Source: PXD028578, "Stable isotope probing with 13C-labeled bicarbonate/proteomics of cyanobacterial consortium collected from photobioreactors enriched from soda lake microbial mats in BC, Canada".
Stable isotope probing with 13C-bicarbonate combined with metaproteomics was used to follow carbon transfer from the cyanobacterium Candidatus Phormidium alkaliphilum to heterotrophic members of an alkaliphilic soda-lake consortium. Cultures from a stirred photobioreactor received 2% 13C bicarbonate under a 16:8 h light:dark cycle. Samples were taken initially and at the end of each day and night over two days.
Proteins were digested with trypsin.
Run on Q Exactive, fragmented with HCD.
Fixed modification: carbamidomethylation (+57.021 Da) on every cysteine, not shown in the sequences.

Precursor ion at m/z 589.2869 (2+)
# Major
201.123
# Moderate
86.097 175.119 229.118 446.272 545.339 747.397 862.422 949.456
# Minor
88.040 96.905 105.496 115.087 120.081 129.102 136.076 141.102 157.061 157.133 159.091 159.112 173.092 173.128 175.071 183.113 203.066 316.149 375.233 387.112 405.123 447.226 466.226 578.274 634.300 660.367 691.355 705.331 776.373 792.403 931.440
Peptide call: DLSDSDVASLR (99%)
Modifications: none
Chemical formula: C47H80N14O21
Intensity explained: 83%
Cleavages seen: 8 of 10
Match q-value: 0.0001
Neutral mass: 1176.559 Da
Assignments: L/I immonium (86.097) | a1 (88.040) | int. SD-CO (175.071) | y1 (175.119) | a2 (201.123) | int. SD (203.066) | b2 (229.118) | b3 (316.149) | y3 (375.233) | int. SDSD (405.123) | y4 (446.272) | y9-H2O^2 (466.226) | y5 (545.339) | y6 (660.367) | y7 (747.397) | y8 (862.422) | y9-H2O (931.440) | y9 (949.456)